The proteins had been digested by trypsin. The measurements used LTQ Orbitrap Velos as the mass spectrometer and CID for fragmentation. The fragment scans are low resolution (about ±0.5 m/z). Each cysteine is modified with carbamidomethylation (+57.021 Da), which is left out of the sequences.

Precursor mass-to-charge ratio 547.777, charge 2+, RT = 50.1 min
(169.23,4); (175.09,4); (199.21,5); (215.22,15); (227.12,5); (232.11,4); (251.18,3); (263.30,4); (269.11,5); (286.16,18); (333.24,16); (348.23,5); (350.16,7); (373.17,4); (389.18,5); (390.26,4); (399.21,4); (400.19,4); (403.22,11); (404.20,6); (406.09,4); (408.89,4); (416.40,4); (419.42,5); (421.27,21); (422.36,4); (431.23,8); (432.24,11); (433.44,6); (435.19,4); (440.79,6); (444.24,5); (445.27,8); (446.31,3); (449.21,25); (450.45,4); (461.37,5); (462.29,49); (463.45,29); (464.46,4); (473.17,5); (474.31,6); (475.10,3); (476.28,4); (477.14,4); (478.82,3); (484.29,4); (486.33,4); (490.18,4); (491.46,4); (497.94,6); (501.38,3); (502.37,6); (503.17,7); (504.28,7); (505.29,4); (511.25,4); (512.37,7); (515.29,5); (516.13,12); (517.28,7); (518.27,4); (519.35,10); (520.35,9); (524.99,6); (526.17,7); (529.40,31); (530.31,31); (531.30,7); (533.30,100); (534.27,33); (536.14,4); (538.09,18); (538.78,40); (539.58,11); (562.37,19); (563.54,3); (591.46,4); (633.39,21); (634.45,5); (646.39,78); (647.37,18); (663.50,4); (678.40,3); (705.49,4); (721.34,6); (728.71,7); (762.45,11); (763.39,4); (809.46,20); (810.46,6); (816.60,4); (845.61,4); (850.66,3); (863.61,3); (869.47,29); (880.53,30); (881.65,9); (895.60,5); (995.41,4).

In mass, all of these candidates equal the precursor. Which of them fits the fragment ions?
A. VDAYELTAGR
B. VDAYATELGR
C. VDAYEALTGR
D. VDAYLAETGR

Answer: D

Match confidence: 99%
Fragment matches: 175.09 = y1, 215.22 = b2, 232.11 = y2, 286.16 = b3, 333.24 = y3, 421.27 = a4, 431.23 = b4-H2O, 444.24 = y4-H2O, 445.27 = y4-NH3, 446.31 = y4-NH3 M+1, 449.21 = b4, 462.29 = y4, 515.29 = y5-H2O, 533.30 = y5, 534.27 = y5 M+1, 538.78 = p-H2O++, 562.37 = b5, 563.54 = b5 M+1, 633.39 = b6, 634.45 = b6 M+1, 646.39 = y6, 647.37 = y6 M+1, 762.45 = b7, 763.39 = b7 M+1, 809.46 = y7, 810.46 = y7 M+1, 880.53 = y8, 881.65 = y8 M+1